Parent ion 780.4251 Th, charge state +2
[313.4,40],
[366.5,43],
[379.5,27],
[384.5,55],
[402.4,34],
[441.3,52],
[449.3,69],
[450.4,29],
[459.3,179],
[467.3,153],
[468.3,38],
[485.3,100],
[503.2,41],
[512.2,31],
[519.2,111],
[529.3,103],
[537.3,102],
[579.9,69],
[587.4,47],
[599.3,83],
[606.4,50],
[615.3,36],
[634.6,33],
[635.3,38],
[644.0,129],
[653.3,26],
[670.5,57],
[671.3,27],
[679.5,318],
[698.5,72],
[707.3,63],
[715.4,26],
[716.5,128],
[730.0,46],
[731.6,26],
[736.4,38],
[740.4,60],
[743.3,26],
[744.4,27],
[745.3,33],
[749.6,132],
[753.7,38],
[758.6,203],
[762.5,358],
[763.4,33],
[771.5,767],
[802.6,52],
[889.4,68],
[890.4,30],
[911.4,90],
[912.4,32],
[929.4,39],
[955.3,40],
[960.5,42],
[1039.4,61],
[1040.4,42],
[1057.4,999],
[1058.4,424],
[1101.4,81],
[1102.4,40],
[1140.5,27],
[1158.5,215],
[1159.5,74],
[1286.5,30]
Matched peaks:
  459.3 y4
  587.4 y5 +K
  715.4 y6 +Q
  802.6 y7 +S
  889.4 y8 +S
  960.5 y9 +A
  1057.4 y10 +P
  529.3 y10²⁺
  1158.5 y11 +T
  579.9 y11²⁺
  615.3 y12²⁺ +A
  1286.5 y13 +G
  644.0 y13²⁺
  679.5 y14²⁺ +A
  503.2 b6
  1101.4 b12
  1140.5 y11-H2O
  485.3 b6-H2O
  653.3 b8-H2O
  955.3 b11-H2O
  771.5 precursor-H2O²⁺
  890.4 y8+i
  1058.4 y10+i
  1102.4 b12+i
  1159.5 y11+i
Best candidate: TTAGATPASSQKPSKK
Match confidence: firm, 99%
Elemental formula: C65H114N20O24 | Precursor mass error: +2.7 ppm | Share of listed intensity explained: 60% | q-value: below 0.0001 | Protein: SAP domain-containing protein (BEMITA_LOCUS8229, A0A9P0F2P4) | Residues: 100-115 | Taxon: Bemisia tabaci | Observed mass: 1558.836 Da

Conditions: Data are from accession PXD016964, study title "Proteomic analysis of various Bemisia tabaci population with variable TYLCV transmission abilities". Origin (species): Bemisia tabaci. Sample details: material: whole adult insects; medium: cotton seedlings. The protease here was trypsin. The measurements were made on LTQ Orbitrap Velos. Low-resolution MS/MS; allow 0.5 m/z on fragment masses.